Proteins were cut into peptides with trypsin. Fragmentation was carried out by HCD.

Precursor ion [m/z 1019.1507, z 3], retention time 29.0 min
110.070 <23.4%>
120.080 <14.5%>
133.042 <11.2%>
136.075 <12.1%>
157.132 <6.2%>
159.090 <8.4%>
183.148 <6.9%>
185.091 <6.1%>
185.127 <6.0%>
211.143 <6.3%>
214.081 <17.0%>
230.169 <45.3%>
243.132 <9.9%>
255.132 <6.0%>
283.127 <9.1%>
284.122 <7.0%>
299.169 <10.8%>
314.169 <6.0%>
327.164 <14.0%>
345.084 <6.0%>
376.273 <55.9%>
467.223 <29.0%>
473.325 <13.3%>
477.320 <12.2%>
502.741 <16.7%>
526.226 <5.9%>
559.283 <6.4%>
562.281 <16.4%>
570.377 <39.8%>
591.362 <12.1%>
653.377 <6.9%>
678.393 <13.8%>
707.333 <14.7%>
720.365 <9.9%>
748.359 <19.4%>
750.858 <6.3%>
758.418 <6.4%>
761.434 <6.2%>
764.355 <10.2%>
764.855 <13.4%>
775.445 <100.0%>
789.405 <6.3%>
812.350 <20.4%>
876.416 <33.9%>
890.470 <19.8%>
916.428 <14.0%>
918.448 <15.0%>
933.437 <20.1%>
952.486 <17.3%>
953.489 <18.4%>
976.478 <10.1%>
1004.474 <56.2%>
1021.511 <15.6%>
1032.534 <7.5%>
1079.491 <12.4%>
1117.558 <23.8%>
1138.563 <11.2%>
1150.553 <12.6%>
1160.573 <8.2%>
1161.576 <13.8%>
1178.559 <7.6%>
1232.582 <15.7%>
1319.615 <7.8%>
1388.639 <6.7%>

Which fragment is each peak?
y1+ +K[TMT6plex] = 376.273, y2+ +T = 477.320, y3+ +N = 591.362, y4+ +S = 678.393, y5+ +P = 775.445, y6+ +D = 890.470, y7+ +M = 1021.511, y8+ +E = 1150.553, b3+ +[TMT6plex]-MSN = 562.281, b4+ +W = 748.359, b5+ +Q = 876.416, b6+ +G = 933.437, b7+ +A = 1004.474, b8+ +I = 1117.558, b9+ +D = 1232.582, b10+ +S = 1319.615, y5-NH3+ = 758.418, y7-NH3++ = 502.741, a4+ = 720.365, a7+ = 976.478, internal AI-CO = 157.132, internal PS = 185.091, internal AI = 185.127, internal LE = 243.132, internal LEA = 314.169, imm. C(cam) = 133.042, imm. W = 159.090, tag ion = 230.169

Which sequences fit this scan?
[TMT6plex]-MSNWQGAIDSC[Carbamidomethyl]LEALEMDPSNTK[TMT6plex] (confidence 0.99)

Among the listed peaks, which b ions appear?
b3, b4, b5, b6, b7, b8, b9 and b10.

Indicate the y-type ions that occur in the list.
y1, y2, y3, y4, y5, y6, y7 and y8.